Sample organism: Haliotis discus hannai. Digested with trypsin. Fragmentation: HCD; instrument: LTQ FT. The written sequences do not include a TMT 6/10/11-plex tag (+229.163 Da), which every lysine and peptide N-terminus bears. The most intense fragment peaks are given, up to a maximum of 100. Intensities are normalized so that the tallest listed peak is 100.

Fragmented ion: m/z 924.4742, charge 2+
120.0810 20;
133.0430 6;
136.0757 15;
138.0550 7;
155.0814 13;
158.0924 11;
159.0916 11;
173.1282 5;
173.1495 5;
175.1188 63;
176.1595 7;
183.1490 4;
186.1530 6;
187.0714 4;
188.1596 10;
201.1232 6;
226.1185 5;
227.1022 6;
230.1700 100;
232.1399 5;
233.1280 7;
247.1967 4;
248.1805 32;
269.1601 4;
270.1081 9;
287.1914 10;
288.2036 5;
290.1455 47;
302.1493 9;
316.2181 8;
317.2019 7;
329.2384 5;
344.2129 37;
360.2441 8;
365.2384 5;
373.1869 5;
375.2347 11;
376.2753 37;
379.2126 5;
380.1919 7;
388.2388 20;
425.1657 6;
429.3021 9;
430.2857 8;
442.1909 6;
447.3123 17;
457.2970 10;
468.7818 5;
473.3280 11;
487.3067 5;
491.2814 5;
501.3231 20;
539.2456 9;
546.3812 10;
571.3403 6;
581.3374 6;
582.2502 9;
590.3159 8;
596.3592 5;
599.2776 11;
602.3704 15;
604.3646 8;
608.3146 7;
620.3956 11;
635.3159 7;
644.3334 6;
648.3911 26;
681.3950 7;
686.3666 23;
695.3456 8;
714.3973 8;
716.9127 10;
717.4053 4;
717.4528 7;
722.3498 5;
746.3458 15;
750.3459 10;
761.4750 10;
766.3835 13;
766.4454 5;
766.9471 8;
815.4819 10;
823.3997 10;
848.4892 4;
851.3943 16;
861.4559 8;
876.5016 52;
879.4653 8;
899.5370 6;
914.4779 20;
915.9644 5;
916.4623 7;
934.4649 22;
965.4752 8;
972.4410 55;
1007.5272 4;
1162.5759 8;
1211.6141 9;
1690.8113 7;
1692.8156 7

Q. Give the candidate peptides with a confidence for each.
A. NLNDLN(deam)LGEMESLR (confidence 0.98)

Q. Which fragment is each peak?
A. 175.1188 [y1]; 288.2036 [y2]; 375.2347 [y3]; 635.3159 [y5]; 934.4649 [y8]; 1162.5759 [y10]; 344.2129 [b1]; 457.2970 [b2]; 571.3403 [b3]; 686.3666 [b4]; 914.4779 [b6]; 158.0924 [y1-NH3]; 746.3458 [y6-H2O]; 916.4623 [y8-H2O]; 316.2181 [a1]; 429.3021 [a2]; 915.9644 [p-NH3++]; 230.1700 [tag ion]

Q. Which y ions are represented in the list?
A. y1, y2, y3, y5, y8 and y10.

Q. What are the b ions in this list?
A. b1, b2, b3, b4 and b6.